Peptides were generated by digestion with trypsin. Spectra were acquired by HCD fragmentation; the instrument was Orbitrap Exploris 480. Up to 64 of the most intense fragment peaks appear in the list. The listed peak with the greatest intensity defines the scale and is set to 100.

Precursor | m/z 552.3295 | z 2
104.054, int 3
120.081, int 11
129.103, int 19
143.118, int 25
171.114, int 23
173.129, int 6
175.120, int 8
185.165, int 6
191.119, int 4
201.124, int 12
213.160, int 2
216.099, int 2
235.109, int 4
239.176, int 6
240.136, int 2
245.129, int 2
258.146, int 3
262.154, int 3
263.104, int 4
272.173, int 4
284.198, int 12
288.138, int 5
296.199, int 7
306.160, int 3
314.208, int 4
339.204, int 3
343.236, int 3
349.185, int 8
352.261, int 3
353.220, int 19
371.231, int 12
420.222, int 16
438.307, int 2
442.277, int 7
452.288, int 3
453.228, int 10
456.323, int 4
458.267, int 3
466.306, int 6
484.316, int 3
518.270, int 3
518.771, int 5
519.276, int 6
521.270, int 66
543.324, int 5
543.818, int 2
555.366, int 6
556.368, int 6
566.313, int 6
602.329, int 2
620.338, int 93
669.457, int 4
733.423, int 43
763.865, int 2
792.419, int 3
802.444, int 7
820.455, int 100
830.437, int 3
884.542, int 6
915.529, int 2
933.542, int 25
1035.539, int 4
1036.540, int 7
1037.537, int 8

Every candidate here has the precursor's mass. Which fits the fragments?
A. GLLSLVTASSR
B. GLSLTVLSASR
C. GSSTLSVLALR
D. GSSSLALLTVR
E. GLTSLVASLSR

GLLSLVTASSR, labeled A. Matching b and y ions: 13 for A, 8 for B, 1 for C, 1 for D and 4 for E.

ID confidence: confident, 99%
Fragment ions: 820.455 = y8 | 620.338 = y6 | 521.270 = y5 | 733.423 = y7 | 143.118 = a2 | 933.542 = y9 | 171.114 = b2 | 353.220 = b4-18 | 420.222 = y4 | 284.198 = b3 | 201.124 = internal LS | 371.231 = b4 | 349.185 = y3 | 175.120 = y1 | 296.199 = internal LLS-18 | 802.444 = y8-18 | 173.129 = internal LS-28 | 466.306 = b5-18 | 185.165 = internal LV-28 | 543.324 = precursor-18^2 | 456.323 = a5 | 314.208 = internal LLS | 343.236 = a4 | 262.154 = y2 | 458.267 = y9-18^2 | 484.316 = b5 | 543.818 = precursor-17^2 | 915.529 = y9-18 | 245.129 = y2-17 | 213.160 = internal LV | 602.329 = y6-18